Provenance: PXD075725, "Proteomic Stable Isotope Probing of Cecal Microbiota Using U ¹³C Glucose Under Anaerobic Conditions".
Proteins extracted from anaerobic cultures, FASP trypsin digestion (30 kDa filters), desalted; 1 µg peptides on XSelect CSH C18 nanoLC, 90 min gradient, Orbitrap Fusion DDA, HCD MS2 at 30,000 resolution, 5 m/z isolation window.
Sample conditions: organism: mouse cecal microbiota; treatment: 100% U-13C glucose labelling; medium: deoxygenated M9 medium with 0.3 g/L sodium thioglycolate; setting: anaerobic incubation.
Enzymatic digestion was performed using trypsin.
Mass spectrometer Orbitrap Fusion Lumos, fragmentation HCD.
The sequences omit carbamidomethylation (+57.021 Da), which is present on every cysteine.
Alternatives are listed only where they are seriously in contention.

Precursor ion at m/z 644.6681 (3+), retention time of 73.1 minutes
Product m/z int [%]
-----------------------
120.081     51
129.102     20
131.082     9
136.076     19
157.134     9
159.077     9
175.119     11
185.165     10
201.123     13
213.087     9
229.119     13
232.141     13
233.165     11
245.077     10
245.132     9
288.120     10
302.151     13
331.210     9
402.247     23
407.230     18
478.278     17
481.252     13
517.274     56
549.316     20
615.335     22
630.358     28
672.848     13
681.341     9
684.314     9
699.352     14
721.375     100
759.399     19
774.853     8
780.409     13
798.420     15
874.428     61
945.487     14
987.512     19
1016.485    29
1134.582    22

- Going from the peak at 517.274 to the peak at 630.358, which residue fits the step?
  The interval measures 113.084 and matches leucine or isoleucine (L/I), residue mass 113.084.

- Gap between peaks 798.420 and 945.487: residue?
  The spacing of 147.067 matches phenylalanine (F), whose residue mass is 147.068.

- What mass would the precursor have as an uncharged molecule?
  First m/z − 1.00728, then × 3: 1930.982 Da.

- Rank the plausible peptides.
  EKAPCIVFIDEIDAVGR
Assignment confidence: secure, 99%

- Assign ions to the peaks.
  874.428 (y8+), 517.274 (y5+), 120.081 (imm. F), 630.358 (y6+), 402.247 (y4+), 1134.582 (y10+), 987.512 (y9+), 759.399 (y7+), 798.420 (b7+), 945.487 (b8+), 699.352 (b6+), 232.141 (y2+), 229.119 (ID internal), 780.409 (b7-H2O+), 201.123 (ID-CO internal), 175.119 (y1+), 245.077 (DE internal), 331.210 (y3+), 681.341 (b6-H2O+)